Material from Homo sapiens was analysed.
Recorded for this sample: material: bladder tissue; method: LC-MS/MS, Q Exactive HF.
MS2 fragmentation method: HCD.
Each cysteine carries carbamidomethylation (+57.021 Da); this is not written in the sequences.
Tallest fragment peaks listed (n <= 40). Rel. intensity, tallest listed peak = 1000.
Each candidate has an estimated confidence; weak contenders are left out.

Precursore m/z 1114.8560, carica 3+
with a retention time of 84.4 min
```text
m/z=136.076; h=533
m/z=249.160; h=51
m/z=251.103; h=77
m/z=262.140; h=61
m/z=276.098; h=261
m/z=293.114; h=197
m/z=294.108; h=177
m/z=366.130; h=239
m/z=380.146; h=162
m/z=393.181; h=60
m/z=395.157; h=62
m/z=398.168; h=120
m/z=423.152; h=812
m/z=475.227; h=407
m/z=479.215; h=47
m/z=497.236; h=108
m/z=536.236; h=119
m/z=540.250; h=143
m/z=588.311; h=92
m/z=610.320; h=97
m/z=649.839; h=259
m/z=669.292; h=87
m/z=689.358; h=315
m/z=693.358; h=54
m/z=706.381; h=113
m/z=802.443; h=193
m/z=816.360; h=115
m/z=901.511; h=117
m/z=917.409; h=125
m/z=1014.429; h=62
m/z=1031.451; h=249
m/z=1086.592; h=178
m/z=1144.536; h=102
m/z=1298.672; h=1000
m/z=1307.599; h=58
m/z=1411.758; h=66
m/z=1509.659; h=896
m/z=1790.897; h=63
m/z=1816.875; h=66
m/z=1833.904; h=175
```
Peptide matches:
1. ENEM[Oxidation]ATAASSSSLEKSYELPDGQVITIGNER, good
Mods: oxidation on M4 | Cleavages seen: 9 of 30 | Precursor neutral mass: 3341.546 Da | Order not fixed by the main ion series: E1-K15, S16-E18, P20-D21, G22-Q23, G28-R31
Assignments: 136.076: Y immonium | 251.103: SY internal | 293.114: YE internal | 380.146: SYE internal | 398.168: PDGQ internal | 475.227: y4+ | 497.236: PDGQV internal | 588.311: y5+ | 610.320: PDGQVI internal | 649.839: y12++ | 689.358: y6+ | 706.381: y13++ | 802.443: y7+ | 901.511: y8+ | 1086.592: y10+ | 1298.672: y12+ | 1411.758: y13+ | 1790.897: y16+